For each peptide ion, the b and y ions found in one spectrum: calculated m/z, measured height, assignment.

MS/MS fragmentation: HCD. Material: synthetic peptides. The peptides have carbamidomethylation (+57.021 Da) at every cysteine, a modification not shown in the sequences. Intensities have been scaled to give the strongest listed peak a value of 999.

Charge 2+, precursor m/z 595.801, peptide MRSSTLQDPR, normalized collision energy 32
m/z=175.119, I=73 = y1
m/z=272.172, I=999 = y2
m/z=288.149, I=8 = b2
m/z=365.198, I=4 = y6 2+
m/z=676.345, I=6 = b6
m/z=804.403, I=9 = b7
m/z=816.421, I=5 = y7
m/z=903.453, I=14 = y8
m/z=919.430, I=707 = b8
m/z=1016.483, I=5 = b9

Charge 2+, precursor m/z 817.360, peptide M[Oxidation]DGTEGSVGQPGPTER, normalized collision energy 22
m/z=175.119, I=23 = y1
m/z=263.070, I=28 = b2
m/z=320.091, I=22 = b3
m/z=421.139, I=43 = b4
m/z=502.262, I=27 = y4
m/z=550.181, I=71 = b5
m/z=656.336, I=999 = y6
m/z=686.329, I=68 = y14 2+
m/z=784.395, I=82 = y7
m/z=793.303, I=87 = b8
m/z=841.416, I=363 = y8
m/z=940.485, I=105 = y9
m/z=978.383, I=434 = b10
m/z=1027.517, I=71 = y10
m/z=1084.538, I=205 = y11
m/z=1213.581, I=103 = y12

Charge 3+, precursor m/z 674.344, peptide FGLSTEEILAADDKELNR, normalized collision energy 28
m/z=175.119, I=83 = y1
m/z=205.097, I=294 = b2
m/z=318.181, I=118 = b3
m/z=387.709, I=35 = y6 2+
m/z=402.246, I=22 = y3
m/z=405.213, I=45 = b4
m/z=480.741, I=28 = y8 2+
m/z=506.261, I=28 = b5
m/z=516.259, I=66 = y9 2+
m/z=572.801, I=86 = y10 2+
m/z=629.344, I=110 = y11 2+
m/z=693.865, I=133 = y12 2+
m/z=758.386, I=167 = y13 2+
m/z=774.410, I=67 = y6
m/z=808.910, I=332 = y14 2+
m/z=852.426, I=999 = y15 2+
m/z=889.437, I=74 = y7
m/z=908.968, I=251 = y16 2+
m/z=937.479, I=379 = y17 2+
m/z=960.474, I=71 = y8
m/z=1031.512, I=117 = y9
m/z=1144.596, I=61 = y10